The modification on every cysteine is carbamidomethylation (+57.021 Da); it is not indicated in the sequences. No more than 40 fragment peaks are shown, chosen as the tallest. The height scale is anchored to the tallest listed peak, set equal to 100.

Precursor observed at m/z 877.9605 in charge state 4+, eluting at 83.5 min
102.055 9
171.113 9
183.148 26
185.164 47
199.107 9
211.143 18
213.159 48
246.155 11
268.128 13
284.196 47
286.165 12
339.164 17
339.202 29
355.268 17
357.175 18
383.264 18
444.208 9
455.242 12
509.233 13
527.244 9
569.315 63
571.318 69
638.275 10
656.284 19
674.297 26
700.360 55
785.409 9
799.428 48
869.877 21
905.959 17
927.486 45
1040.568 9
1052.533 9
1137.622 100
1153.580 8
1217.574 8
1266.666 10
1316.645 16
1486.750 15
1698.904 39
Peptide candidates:
* LVAVYTPIREDGVEGVPTSASTEPIQVEPEVAR, 0.90
Modifications: none
Formula: C154H250N40O53
Precursor error: +0.9 ppm
Explained intensity: 82%
Bonds covered: 12 of 32
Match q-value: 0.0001
Neutral mass: 3507.813 Da
Ion assignments:
m/z 1137.622: y(10)
m/z 571.318: y(5)
m/z 569.315: y(10)++
m/z 700.360: y(6)
m/z 213.159: b(2)
m/z 799.428: y(7)
m/z 185.164: a(2)
m/z 284.196: b(3)
m/z 927.486: y(8)
m/z 1698.904: b(16)
m/z 339.202: internal PIQ
m/z 183.148: internal PI-CO
m/z 383.264: b(4)
m/z 211.143: internal PI
m/z 357.175: internal QVE
m/z 905.959: y(17)++
m/z 339.164: internal QVE-H2O
m/z 355.268: a(4)
m/z 455.242: y(8)-H2O++
m/z 286.165: y(5)++
m/z 246.155: y(2)
m/z 1266.666: y(11)
m/z 199.107: internal TP
m/z 171.113: internal VA
m/z 102.055: immonium E
m/z 1040.568: y(9)
m/z 444.208: internal PTSAS

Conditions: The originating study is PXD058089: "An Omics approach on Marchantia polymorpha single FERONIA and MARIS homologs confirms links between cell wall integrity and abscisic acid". Species: Marchantia polymorpha. Recorded for this sample: run type: fraction series; material: thallus with rhizoids; pooled conditions: Tak-1, Tak-2, Mpfer-1, Mpmri-1; extract: strong cation exchange fractionation; fraction: SCX fraction 7. The peptides come from proteins digested with trypsin. The spectra come from Q Exactive Plus, and fragmentation was by HCD.